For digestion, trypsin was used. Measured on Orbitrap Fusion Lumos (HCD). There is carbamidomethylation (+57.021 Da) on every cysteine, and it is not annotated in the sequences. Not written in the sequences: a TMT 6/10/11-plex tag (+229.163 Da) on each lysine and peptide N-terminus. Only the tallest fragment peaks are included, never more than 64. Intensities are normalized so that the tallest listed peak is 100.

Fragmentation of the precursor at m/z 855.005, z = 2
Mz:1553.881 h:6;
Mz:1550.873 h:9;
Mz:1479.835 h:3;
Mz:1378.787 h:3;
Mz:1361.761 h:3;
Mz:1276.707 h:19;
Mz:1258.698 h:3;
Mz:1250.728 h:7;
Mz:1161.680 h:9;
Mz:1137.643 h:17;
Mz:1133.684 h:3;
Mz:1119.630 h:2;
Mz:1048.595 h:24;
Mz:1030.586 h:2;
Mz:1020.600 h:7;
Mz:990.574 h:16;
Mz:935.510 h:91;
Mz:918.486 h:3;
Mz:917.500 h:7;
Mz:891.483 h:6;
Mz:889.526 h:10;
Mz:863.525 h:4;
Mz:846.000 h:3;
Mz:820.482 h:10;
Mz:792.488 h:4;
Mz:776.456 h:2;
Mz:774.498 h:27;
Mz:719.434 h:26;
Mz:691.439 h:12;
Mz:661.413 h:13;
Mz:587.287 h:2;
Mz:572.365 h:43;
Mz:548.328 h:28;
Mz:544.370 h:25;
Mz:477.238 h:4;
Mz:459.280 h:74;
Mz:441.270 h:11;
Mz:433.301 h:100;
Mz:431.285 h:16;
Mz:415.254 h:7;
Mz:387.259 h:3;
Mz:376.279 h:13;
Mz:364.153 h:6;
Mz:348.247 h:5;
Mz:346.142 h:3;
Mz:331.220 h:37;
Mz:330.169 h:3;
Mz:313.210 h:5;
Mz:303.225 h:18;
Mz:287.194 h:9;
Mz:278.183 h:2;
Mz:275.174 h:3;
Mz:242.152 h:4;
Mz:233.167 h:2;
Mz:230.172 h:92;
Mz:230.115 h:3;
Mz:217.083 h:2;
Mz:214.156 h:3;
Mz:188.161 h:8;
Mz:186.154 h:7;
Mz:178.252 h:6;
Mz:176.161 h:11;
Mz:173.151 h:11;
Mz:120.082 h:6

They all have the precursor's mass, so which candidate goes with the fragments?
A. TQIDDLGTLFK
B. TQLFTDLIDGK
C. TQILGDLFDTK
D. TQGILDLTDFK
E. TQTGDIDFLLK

Which one? B, TQLFTDLIDGK. Counting the matched b and y ions gives 7 for A, 19 for B, 7 for C, 5 for D and 5 for E.

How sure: 99%
Ion assignments:
| m/z | ion |
|---|---|
| 120.082 | F immonium |
| 214.156 | int(QL-28) |
| 217.083 | int(TD) |
| 230.172 | tag ion |
| 242.152 | int(QL) |
| 303.225 | a1 |
| 330.169 | int(TDL) |
| 331.220 | b1 |
| 346.142 | int(FTD-18) |
| 364.153 | int(FTD) |
| 376.279 | y1 |
| 431.285 | a2 |
| 433.301 | y2 |
| 441.270 | b2-18 |
| 459.280 | b2 |
| 477.238 | int(LFTD) |
| 544.370 | a3 |
| 548.328 | y3 |
| 572.365 | b3 |
| 661.413 | y4 |
| 691.439 | a4 |
| 719.434 | b4 |
| 774.498 | y5 |
| 792.488 | a5 |
| 820.482 | b5 |
| 846.000 | precursor-18^2+ |
| 889.526 | y6 |
| 917.500 | b6-18 |
| 918.486 | b6-17 |
| 935.510 | b6 |
| 990.574 | y7 |
| 1020.600 | a7 |
| 1030.586 | b7-18 |
| 1048.595 | b7 |
| 1119.630 | y8-18 |
| 1133.684 | a8 |
| 1137.643 | y8 |
| 1161.680 | b8 |
| 1250.728 | y9 |
| 1258.698 | b9-18 |
| 1276.707 | b9 |
| 1361.761 | y10-17 |
| 1378.787 | y10 |